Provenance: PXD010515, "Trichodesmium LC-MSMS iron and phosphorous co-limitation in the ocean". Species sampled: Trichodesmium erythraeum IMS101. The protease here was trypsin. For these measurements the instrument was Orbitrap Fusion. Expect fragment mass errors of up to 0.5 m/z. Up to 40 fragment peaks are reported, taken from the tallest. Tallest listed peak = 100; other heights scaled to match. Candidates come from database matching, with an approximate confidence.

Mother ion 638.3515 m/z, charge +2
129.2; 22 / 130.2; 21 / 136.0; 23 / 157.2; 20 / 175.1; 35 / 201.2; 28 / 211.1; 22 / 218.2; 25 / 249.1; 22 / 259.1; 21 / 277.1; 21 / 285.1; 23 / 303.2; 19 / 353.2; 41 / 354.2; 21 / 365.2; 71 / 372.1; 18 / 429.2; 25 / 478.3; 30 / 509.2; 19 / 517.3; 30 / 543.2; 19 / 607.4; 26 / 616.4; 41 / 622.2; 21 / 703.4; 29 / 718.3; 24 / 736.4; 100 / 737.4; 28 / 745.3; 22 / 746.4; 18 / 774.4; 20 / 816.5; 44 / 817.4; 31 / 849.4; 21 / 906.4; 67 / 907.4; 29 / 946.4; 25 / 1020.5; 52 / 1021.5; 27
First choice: AALNGIEEIFAK [high]
Modified residues: none; Theoretical neutral mass: 1274.6871 Da; Error: +1.1 ppm; Matched intensity: 49%; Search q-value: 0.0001; Source protein: Methionine synthase (Tery_1073, Q116Y2); Location: 174-185; Protein's organism: Trichodesmium erythraeum; Measured neutral mass: 1274.688 Da; Residues whose order the peaks leave open: A1-L3, A11-K12
Annotation: 129.2 [y1-H2O] | 201.2 [y2-NH3] | 218.2 [y2] | 353.2 [b4-NH3] | 365.2 [y3] | 478.3 [y4] | 607.4 [y5] | 718.3 [y6-H2O] | 736.4 [y6] | 737.4 [y6 13C] | 849.4 [y7] | 906.4 [y8] | 907.4 [y8 13C] | 1020.5 [y9] | 1021.5 [y9 13C]